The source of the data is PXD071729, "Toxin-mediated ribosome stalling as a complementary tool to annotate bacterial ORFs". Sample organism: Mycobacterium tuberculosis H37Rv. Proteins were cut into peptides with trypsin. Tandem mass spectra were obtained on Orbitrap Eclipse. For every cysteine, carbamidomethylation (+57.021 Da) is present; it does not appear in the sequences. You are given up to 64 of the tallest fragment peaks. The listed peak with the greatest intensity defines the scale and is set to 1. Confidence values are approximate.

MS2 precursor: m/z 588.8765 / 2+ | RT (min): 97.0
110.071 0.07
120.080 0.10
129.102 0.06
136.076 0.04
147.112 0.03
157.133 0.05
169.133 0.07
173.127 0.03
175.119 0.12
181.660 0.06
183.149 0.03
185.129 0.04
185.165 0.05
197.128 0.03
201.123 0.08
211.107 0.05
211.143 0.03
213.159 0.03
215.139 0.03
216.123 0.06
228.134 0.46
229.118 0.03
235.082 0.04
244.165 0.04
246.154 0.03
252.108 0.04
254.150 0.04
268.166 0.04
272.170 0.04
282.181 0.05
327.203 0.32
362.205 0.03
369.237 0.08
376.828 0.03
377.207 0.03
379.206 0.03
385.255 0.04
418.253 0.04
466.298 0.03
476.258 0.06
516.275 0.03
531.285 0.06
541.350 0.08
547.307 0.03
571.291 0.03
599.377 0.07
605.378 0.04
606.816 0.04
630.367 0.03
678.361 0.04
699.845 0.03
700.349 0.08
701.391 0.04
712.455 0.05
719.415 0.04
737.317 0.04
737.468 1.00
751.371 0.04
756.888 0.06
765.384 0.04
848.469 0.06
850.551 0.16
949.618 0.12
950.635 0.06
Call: LNVLPVGVLPR
Chance of being right: 99%
Elemental formula: C55H97N15O13
Error: -0.5 ppm
Residues whose order the peaks leave open: L1-N2, P5-V6, G7-V8
Fragment annotation: y1 (175.119); y2 (272.170); y3 (385.255); y5 (541.350); y7 (737.468); y7^2 (369.237); y8 (850.551); y9 (949.618); b2 (228.134); b3 (327.203); b2-17 (211.107); internal-PV-28 (169.133); internal-LP-28 (183.149); internal-VL-28 (185.165); internal-PV (197.128); internal-LP (211.143); internal-VL (213.159); internal-PVG (254.150)